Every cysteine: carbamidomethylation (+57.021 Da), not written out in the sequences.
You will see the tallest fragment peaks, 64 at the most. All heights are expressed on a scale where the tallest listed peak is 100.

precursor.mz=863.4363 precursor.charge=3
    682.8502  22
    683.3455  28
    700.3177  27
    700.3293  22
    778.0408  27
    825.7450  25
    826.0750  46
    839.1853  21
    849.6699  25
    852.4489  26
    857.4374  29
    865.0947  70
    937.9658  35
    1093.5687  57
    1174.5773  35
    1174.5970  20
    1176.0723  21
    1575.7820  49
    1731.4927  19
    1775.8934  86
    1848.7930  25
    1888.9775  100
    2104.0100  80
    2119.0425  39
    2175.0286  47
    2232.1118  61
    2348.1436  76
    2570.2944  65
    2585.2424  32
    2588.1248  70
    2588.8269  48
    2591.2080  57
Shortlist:
1. LQDLDDIKAPDGVDIEHNDAPGLK - 0.90
Elemental formula: C111H178N30O41 | Precursor mass error: +4.1 ppm | Bonds covered: 10 of 23 | Protein: Uncharacterized protein (A0A6M4B9T0) | Residues: 582-605
Matched peaks: 682.8502 (y13^2+), 683.3455 (y13^2+ M+1), 700.3177 (b6), 825.7450 (y23^3+), 826.0750 (y23^3+ M+1), 857.4374 (precursor-H2O^3+), 937.9658 (b17^2+), 1093.5687 (y10), 1775.8934 (y17), 1888.9775 (y18), 2104.0100 (b19), 2119.0425 (y20), 2175.0286 (b20), 2232.1118 (y21)

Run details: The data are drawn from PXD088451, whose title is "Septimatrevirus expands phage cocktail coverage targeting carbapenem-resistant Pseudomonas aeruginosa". The peptides result from digestion with trypsin. What were the spectra measured on? timsTOF HT.